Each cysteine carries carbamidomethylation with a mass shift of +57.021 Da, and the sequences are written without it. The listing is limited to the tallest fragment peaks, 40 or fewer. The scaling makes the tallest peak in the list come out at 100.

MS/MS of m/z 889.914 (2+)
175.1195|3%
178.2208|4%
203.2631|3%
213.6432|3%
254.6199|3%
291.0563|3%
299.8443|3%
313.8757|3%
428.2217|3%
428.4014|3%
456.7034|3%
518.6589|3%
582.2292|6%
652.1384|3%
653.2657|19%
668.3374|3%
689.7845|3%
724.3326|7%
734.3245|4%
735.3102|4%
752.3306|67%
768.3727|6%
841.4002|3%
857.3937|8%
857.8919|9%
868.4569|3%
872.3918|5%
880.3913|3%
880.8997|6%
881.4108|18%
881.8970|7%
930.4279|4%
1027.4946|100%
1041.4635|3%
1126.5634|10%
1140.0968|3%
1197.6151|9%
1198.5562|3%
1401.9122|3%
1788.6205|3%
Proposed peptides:
1) NESGGHAVPPGSETHFR | high, 90%
Bonds covered: 5 of 16 | Neutral mass: 1777.813 Da
Ions assigned:
  1027.4946 y9
  752.3306 b8
  653.2657 b7
  881.4108 precursor-NH3²⁺
  1126.5634 y10
  1197.6151 y11
  768.3727 y15²⁺
  582.2292 b6
  880.8997 precursor-H2O²⁺
  734.3245 b8-H2O
  735.3102 b8-NH3
  175.1195 y1

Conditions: Experimental condition: run type: standard. Fragment ions were generated by HCD. No biological sample was used; the peptides were synthesised.